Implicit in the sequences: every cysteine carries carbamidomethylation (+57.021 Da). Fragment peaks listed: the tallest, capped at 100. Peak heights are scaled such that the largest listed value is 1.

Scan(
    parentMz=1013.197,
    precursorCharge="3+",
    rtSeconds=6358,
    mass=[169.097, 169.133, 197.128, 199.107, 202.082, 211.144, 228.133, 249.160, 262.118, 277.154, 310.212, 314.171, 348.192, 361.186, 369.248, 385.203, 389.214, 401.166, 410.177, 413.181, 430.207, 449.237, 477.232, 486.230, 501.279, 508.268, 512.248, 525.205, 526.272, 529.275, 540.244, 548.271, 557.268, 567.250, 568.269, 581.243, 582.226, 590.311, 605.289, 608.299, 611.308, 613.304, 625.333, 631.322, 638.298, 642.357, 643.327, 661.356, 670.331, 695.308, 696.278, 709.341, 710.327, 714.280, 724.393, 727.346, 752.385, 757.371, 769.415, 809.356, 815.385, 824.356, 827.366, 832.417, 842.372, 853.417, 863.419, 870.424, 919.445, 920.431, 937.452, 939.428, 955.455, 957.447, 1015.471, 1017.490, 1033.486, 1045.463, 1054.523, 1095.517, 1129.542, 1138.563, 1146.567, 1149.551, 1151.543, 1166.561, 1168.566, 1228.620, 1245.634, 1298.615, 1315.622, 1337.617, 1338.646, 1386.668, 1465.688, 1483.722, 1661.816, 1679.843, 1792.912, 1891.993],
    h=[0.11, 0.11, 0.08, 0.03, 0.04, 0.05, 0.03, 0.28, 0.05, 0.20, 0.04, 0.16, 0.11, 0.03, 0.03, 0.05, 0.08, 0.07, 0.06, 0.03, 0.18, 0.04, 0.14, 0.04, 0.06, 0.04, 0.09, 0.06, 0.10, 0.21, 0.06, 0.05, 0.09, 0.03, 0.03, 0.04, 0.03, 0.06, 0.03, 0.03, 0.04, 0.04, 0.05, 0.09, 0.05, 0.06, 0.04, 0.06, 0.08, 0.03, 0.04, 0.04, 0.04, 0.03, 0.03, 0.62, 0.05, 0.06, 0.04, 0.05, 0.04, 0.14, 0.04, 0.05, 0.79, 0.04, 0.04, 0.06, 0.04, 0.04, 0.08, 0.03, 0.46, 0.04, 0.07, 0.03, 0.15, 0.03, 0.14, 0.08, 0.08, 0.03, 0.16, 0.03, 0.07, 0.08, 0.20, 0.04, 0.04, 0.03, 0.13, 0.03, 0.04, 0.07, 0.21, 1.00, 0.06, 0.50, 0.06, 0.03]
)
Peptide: YIAELAGNSNIVLPVPAFNVIN(deam)GGSHAGNK
Match confidence: firm, 99%
Also possible: n/a
Molecular formula: C136H213N37O42; Intensity explained: 76%; Protein: Enolase (g.32430, A0A1B6FWI2); Residues: 40-69; Observed mass: 3036.569 Da; Stretches of unproven order: Y1-I2, G7-N8, P14-V15, A27-K30
Peak identities: y15 = 1483.722, y9 = 842.372, y8 = 727.346, y17 = 1679.843, y10 = 955.455, a2 = 249.160, PAFNV internal = 529.275, y12 = 1168.566, b2 = 277.154, PAFN internal = 430.207, b11 = 1146.567, IAE internal = 314.171, b10 = 1033.486, b4 = 477.232, y11 = 1054.523, y9-H2O = 824.356, y13 = 1315.622, b3 = 348.192, PA internal = 169.097, PV-CO internal = 169.133, y5 = 526.272, y4 = 389.214, y10-H2O = 937.452, y7 = 670.331, PV internal = 197.128, b11-NH3 = 1129.542, y14 = 1386.668, b10-H2O = 1015.471, y12-NH3 = 1151.543, b5 = 590.311, b6 = 661.356, y17-H2O = 1661.816, PAFNVI internal = 642.357, y18 = 1792.912, b8 = 832.417, FN internal = 262.118, LP internal = 211.144, y8-H2O = 709.341, b9 = 919.445, y8-NH3 = 710.327, y6 = 613.304, b12 = 1245.634, NS internal = 202.082, VLP internal = 310.212, a4 = 449.237, b12-NH3 = 1228.620, b8-NH3 = 815.385, NI internal = 228.133, y9-NH3^2 = 413.181, y19 = 1891.993, y13-NH3 = 1298.615, FNV internal = 361.186

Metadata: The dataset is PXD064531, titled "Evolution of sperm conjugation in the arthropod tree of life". Sample conditions: organism: Cuerna striata; material: spermatostyles (pooled from several males); extract: SDS-PAGE gel slice, in-gel tryptic digest; fraction: gel slice 3. Proteins were proteolysed with trypsin. The instrument in this experiment was Orbitrap Fusion Lumos.